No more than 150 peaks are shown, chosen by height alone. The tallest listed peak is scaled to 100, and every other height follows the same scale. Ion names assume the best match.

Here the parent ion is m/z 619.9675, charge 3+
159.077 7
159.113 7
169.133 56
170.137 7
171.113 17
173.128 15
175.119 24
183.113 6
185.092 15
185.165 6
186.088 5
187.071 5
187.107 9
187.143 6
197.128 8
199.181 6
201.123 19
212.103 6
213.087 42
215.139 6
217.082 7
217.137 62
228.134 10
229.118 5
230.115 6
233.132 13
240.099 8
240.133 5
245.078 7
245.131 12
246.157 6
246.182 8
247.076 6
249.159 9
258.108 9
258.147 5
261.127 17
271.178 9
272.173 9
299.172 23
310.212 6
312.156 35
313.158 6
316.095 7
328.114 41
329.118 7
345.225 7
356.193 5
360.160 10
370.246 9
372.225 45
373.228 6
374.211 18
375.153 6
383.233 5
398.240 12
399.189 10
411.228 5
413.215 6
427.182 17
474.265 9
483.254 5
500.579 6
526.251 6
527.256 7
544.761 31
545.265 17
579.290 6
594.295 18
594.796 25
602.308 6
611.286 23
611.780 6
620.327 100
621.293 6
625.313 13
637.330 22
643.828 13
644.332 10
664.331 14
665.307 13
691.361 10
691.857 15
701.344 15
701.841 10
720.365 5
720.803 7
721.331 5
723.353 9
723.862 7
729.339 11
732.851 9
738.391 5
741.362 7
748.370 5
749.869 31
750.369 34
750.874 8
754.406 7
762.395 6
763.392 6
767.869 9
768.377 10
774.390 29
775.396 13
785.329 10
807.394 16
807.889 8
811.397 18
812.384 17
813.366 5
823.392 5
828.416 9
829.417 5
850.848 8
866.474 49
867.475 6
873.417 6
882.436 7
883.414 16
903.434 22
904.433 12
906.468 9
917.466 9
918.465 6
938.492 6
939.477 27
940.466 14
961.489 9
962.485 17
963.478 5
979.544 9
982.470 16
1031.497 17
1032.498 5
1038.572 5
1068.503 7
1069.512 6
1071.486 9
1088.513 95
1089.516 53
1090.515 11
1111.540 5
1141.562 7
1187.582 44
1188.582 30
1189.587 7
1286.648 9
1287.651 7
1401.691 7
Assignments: 175.119 y1 | 246.157 y2 | 345.225 y3 | 474.265 y4 | 637.330 y5 | 774.390 y6 | 903.434 y7 | 1031.497 y8 | 1088.513 y9 | 544.761 y9++ | 1187.582 y10 | 594.295 y10++ | 1286.648 y11 | 643.828 y11++ | 1401.691 y12 | 701.344 y12++ | 749.869 y13++ | 245.131 b2 | 360.160 b3 | 611.286 b11++ | 1071.486 y9-NH3 | 741.362 y13-NH3++ | 217.137 a2 | 312.156 internal PN(+0.98)V | 328.114 internal DPN(+0.98) | 427.182 internal DPN(+0.98)V | 313.158 internal PN(+0.98)V iso1 | 329.118 internal DPN(+0.98) iso1 | 545.265 y9++ iso1 | 594.796 y10++ iso1 | 644.332 y11++ iso1 | 701.841 y12++ iso1 | 750.369 y13++ iso1 | 750.874 y13++ iso2 | 775.396 y6 iso1 | 904.433 y7 iso1 | 1032.498 y8 iso1 | 1089.516 y9 iso1 | 1090.515 y9 iso2 | 1188.582 y10 iso1 | 1189.587 y10 iso2 | 1287.651 y11 iso1
Possible sequences:
1. IMDPN(+0.98)VVGQEHYEVAR 0.99
Molecular formula: C80H124N22O27S
Calculated monoisotopic mass: 1856.8727 Da
Intensity explained: 42%
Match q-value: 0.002
Order not fixed by the main ion series: I1-M2

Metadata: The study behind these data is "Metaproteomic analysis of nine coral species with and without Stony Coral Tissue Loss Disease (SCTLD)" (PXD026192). Recorded for this sample: organism: Pseudodiploria clivosa; material: coral nubbin (tissue with skeleton). enzyme=trypsin. The instrument used was Orbitrap Fusion Lumos.